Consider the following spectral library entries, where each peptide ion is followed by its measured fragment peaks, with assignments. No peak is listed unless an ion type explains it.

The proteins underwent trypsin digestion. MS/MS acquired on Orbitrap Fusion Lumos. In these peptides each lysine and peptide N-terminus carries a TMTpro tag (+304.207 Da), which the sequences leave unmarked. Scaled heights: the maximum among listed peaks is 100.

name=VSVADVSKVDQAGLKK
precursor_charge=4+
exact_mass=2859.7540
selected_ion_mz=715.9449
305.214 : 10 (whole tag)
376.286 : 4 (a1+)
404.283 : 15 (b1+)
451.319 : 100 (y1+)
491.314 : 5 (b2+)
527.365 : 8 (y4++)
562.882 : 5 (y5++)
626.913 : 10 (y6++)
661.422 : 11 (b4+)
684.416 : 17 (y7++)
697.926 : 8 (b8++)
776.445 : 14 (b5+)
804.971 : 10 (b10++)
875.512 : 7 (b6+)
1053.728 : 3 (y4+)
Probability: 98%

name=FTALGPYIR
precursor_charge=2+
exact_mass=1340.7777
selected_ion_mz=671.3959
175.119 : 51 (y1+)
271.176 : 16 (y2-NH3+)
305.214 : 13 (whole tag)
318.144 : 18 (GPY internal)
424.287 : 22 (a1+)
431.228 : 8 (LGPY internal)
452.283 : 32 (b1+)
531.293 : 23 (y4-NH3+)
548.318 : 12 (y4+)
553.330 : 26 (b2+)
588.314 : 35 (y5-NH3+)
596.372 : 9 (a3+)
605.340 : 37 (y5+)
606.354 : 6 (b3-H2O+)
624.368 : 59 (b3+)
662.386 : 13 (precursor-H2O++)
701.398 : 10 (y6-NH3+)
709.455 : 7 (a4+)
718.424 : 20 (y6+)
737.452 : 55 (b4+)
772.429 : 5 (y7-NH3+)
789.461 : 25 (y7+)
794.473 : 100 (b5+)
873.484 : 5 (y8-NH3+)
890.509 : 52 (y8+)
1026.590 : 11 (a7+)
1054.586 : 27 (b7+)
Probability: 99%